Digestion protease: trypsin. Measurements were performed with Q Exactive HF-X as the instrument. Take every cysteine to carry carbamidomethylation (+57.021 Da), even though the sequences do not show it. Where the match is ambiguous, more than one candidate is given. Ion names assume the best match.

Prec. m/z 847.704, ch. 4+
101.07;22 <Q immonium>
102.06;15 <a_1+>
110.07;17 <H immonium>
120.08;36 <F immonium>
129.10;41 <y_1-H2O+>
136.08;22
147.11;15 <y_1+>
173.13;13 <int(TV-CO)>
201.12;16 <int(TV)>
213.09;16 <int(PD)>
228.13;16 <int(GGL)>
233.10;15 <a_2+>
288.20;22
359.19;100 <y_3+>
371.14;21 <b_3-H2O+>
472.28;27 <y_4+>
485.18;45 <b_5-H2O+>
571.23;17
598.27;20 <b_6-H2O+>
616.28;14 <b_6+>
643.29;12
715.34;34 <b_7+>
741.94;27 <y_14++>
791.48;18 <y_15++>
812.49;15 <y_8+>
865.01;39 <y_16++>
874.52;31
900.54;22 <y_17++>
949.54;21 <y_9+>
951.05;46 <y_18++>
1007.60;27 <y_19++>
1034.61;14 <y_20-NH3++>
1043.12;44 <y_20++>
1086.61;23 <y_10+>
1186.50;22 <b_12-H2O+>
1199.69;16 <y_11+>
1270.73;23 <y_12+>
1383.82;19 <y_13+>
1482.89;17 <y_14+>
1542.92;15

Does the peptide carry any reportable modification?
None to report.

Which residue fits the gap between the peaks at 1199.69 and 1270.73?
For a gap of 71.04, the match is alanine (A), with residue mass 71.04.

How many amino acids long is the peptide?
Residues: 33.

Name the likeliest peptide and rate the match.
EMQGGLVGSDETVALTAFVVIALHHGLAVLPDK - secure, 99%

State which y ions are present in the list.
y1, y3, y4, y8, y9, y10, y11, y12, y13, y14, y15, y16, y17, y18, y19 and y20.

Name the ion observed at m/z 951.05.
The ion at m/z 951.05 is y_18++, corresponding to the last 18 residues (TAFVVIALHHGLAVLPDK), charge 2+.